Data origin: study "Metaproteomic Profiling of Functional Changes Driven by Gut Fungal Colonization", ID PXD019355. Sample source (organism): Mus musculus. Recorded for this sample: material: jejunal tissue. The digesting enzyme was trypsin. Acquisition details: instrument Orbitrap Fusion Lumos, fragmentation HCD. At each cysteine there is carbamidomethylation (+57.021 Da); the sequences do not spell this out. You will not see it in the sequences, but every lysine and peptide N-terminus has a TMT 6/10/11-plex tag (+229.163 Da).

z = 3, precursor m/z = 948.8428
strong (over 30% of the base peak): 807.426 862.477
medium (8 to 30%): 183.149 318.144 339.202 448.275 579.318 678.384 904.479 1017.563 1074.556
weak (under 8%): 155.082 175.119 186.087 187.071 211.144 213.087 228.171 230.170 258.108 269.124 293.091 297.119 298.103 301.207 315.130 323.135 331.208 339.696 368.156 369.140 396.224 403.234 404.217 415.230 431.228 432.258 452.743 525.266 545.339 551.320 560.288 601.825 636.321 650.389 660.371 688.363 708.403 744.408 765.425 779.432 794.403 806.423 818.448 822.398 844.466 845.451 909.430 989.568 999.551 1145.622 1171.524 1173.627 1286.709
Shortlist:
#1 AFMVEPIQGEAGVIVPDPGYLTGVR: 99%
Chemical formula: C127[13C]4H207N30[15N]O37S | Calculated mass: 2843.5094 Da | Explained intensity: 87% | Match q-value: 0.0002 | Organism: Mus musculus | Neutral mass: 2843.507 Da
Fragment ions: 155.082 int. PG | 175.119 y1 | 183.149 int. PI-CO | 186.087 int. QG | 187.071 int. GE | 211.144 int. PI | 213.087 int. PD | 230.170 whole tag | 258.108 int. GEA | 297.119 int. QGE-H2O | 301.207 b1 | 315.130 int. QGE | 318.144 int. PGY | 331.208 y3 | 339.202 int. PIQ | 396.224 int. PIQG | 415.230 y4-NH3 | 431.228 int. PGYL | 432.258 y4 | 448.275 b2 | 525.266 int. PIQGE | 545.339 y5 | 551.320 a3 | 579.318 b3 | 650.389 a4 | 660.371 b4-H2O | 678.384 b4 | 708.403 y6 | 765.425 y7 | 779.432 a5 | 807.426 b5 | 844.466 y8-H2O | 845.451 y8-NH3 | 862.477 y8 | 904.479 b6 | 989.568 a7 | 999.551 b7-H2O | 1017.563 b7 | 1074.556 y10 | 1145.622 b8 | 1173.627 y11 | 1286.709 y12